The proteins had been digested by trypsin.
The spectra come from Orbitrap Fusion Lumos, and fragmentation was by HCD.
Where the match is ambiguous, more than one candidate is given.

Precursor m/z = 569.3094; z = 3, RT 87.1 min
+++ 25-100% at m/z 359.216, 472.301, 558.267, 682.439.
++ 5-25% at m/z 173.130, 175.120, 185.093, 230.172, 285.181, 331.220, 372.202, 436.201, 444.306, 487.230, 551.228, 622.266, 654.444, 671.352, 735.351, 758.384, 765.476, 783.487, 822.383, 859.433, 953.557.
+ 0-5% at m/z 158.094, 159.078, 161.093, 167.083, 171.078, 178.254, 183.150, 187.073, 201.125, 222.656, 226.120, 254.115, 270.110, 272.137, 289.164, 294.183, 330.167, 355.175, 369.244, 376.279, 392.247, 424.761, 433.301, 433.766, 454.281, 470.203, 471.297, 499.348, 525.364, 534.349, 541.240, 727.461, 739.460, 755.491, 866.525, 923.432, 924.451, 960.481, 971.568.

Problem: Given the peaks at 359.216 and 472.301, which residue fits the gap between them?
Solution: Subtraction gives 113.085, which matches the residue mass of leucine or isoleucine (L/I) (113.084).

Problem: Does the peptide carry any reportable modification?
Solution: Yes, the following: a TMT 6/10/11-plex tag on the N-terminus and oxidation on M11.

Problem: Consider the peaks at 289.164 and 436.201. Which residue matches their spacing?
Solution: The residue mass of methionine (M) with oxidation is 147.035, which matches the gap of 147.037.

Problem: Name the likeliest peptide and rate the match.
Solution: (tmt)-EIPLTTSLADM(ox)NR
Conf.: secure

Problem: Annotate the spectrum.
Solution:
- y1-NH3, 158.094
- AD-CO internal, 159.078
- SL-CO internal, 173.130
- y1, 175.120
- AD internal, 187.073
- SL internal, 201.125
- tag ion, 230.172
- y2-NH3, 272.137
- y2, 289.164
- a1, 331.220
- b1, 359.216
- y3-CH4SO, 372.202
- y3, 436.201
- a2, 444.306
- b2, 472.301
- y4-CH4SO, 487.230
- y4, 551.228
- y5-CH4SO, 558.267
- y5, 622.266
- a4, 654.444
- y6-CH4SO, 671.352
- b4, 682.439
- y6, 735.351
- a5, 755.491
- y7-CH4SO, 758.384
- b5-H2O, 765.476
- b5, 783.487
- y7, 822.383
- y8-CH4SO, 859.433
- b6-H2O, 866.525
- y8, 923.432
- b7-H2O, 953.557
- y9-CH4SO, 960.481
- b7, 971.568

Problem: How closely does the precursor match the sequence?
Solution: The expected m/z is 569.3046, making the error +8.5 ppm.